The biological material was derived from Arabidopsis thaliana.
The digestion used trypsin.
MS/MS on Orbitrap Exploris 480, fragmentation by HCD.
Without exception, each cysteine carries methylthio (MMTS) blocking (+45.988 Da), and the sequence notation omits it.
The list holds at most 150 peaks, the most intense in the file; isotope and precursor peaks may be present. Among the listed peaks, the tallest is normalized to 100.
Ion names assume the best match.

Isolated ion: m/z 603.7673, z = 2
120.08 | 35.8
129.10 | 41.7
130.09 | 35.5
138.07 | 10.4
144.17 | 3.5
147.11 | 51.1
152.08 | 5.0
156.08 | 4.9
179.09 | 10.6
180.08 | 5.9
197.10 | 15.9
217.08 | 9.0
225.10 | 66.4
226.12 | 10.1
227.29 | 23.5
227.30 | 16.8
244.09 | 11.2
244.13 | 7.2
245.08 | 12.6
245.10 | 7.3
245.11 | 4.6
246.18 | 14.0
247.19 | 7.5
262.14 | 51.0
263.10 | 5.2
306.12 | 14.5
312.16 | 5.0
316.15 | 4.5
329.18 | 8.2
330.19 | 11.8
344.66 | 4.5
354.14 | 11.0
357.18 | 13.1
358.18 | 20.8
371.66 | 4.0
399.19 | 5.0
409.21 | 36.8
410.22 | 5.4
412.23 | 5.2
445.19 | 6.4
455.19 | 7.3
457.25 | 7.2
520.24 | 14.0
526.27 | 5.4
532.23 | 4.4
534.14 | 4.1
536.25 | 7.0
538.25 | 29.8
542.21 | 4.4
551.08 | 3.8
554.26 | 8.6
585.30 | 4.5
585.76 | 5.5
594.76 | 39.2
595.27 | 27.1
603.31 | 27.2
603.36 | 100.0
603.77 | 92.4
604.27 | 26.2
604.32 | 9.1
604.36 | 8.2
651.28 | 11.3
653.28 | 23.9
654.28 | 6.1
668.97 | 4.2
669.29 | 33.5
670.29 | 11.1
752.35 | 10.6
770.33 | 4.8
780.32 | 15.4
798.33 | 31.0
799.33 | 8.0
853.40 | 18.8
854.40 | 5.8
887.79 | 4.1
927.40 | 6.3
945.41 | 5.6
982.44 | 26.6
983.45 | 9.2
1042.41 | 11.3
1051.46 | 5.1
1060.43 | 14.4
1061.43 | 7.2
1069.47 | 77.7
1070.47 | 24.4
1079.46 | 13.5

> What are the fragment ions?
  147.11 y1
  262.14 y2
  409.21 y3
  538.25 y4
  653.28 y5
  752.35 y6
  853.40 y7
  982.44 y8
  1069.47 y9
  225.10 b2
  354.14 b3
  455.19 b4
  554.26 b5
  669.29 b6
  798.33 b7
  1060.43 b9
  129.10 y1-H2O
  130.09 y1-NH3
  244.13 y2-H2O
  245.11 y2-NH3
  520.24 y4-H2O
  1051.46 y9-H2O
  536.25 b5-H2O
  651.28 b6-H2O
  780.32 b7-H2O
  927.40 b8-H2O
  1042.41 b9-H2O
  197.10 a2
  526.27 a5
  770.33 a7
  594.76 precursor-H2O^2
  603.77 precursor^2
  217.08 int. SE
  245.08 int. DE
  263.10 int. FD
  316.15 int. TVD
  445.19 int. ETVD
  120.08 imm(F)
  410.22 y3 M+1
  595.27 precursor-H2O^2 M+1
  604.27 precursor^2 M+1
  654.28 y5 M+1
  670.29 b6 M+1
  799.33 b7 M+1
  854.40 y7 M+1
  983.45 y8 M+1
  1061.43 b9 M+1
  1070.47 y9 M+1

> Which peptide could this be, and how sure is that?
HSETVDEFDK
Match confidence: very high, 99%
Alternative assignments: none

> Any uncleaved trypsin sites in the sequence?
None present.

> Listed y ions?
y1, y2, y3, y4, y5, y6, y7, y8 and y9.